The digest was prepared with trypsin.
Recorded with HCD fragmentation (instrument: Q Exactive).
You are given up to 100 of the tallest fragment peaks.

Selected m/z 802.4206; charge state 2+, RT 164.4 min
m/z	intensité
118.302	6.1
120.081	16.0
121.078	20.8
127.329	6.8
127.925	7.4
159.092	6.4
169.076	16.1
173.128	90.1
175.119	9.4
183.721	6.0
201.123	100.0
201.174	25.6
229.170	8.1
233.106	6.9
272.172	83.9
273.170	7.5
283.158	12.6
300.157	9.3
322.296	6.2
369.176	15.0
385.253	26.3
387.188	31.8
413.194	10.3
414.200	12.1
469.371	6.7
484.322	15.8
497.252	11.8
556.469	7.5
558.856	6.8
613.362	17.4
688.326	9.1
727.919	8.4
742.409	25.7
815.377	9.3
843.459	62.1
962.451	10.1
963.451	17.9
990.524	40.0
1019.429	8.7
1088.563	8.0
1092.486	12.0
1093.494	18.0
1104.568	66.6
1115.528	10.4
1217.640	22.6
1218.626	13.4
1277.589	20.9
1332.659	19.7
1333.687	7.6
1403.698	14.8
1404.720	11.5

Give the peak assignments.
201.12 is b2+ | 173.13 is a2+ | 272.17 is y2+ | 1104.57 is y9+ | 843.46 is y7+ | 990.52 is y8+ | 387.19 is b4+ | 385.25 is y3+ | 742.41 is y6+ | 1217.64 is y10+ | 1332.66 is b12+ | 613.36 is y5+ | 120.08 is F immonium | 484.32 is y4+ | 369.18 is b4-H2O+ | 1403.70 is y12+ | 414.20 is ADLN internal | 175.12 is y1+ | 300.16 is LAD internal

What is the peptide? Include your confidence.
SLADLNFTEEVIPR
How sure: 99%
Alternatives: none found